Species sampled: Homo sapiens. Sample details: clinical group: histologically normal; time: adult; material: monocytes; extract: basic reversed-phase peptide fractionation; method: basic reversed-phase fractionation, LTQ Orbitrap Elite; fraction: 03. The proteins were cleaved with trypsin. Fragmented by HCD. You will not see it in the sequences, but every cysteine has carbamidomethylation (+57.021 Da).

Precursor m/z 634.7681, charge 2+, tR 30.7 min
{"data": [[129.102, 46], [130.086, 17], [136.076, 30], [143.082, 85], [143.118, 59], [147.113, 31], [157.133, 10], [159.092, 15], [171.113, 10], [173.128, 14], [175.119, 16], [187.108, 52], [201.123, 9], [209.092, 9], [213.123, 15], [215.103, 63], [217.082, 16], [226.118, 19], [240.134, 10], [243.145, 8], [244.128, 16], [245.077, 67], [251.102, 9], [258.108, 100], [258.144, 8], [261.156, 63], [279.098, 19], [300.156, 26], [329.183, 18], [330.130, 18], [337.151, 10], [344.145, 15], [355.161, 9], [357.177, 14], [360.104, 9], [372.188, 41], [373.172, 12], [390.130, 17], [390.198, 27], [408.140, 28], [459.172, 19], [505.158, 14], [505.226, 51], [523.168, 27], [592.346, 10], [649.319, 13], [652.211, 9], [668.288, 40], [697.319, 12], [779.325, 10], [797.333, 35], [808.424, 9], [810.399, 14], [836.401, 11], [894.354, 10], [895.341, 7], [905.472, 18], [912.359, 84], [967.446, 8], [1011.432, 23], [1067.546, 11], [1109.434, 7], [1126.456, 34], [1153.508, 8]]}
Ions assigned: 129.102 -> y1-H2O | 130.086 -> y1-NH3 | 136.076 -> imm(Y) | 143.082 -> b1 | 147.113 -> y1 | 187.108 -> int. DV-CO | 215.103 -> int. DV | 217.082 -> int. DE-CO | 243.145 -> y2-H2O | 244.128 -> y2-NH3 | 245.077 -> int. DE | 251.102 -> int. YD-CO | 258.108 -> b2 | 261.156 -> y2 | 279.098 -> int. YD | 329.183 -> a3 | 330.130 -> int. DVD | 344.145 -> int. VDE | 357.177 -> b3 | 372.188 -> y3-H2O | 373.172 -> y3-NH3 | 390.130 -> int. DEY-H2O | 390.198 -> y3 | 408.140 -> int. DEY | 459.172 -> int. DVDE | 505.226 -> y4 | 523.168 -> int. DEYD | 668.288 -> y5 | 779.325 -> y6-H2O | 797.333 -> y6 | 894.354 -> y7-H2O | 895.341 -> y7-NH3 | 912.359 -> y7 | 1011.432 -> y8 | 1109.434 -> y9-NH3 | 1126.456 -> y9
Candidates:
1. [Carbamyl]-VDVDEYDENK (99%)
Modifications: carbamylation on the N-terminus | Elemental formula: C52H77N13O24 | Theoretical neutral mass: 1267.5204 Da | Precursor error: +1.0 ppm | Backbone bonds with an ion: 9 of 9 | Protein match: Actin-related protein 2/3 complex subunit 5 (ARPC5, O15511) | Residues: 14-23 | Organism: Homo sapiens | Measured neutral mass: 1267.522 Da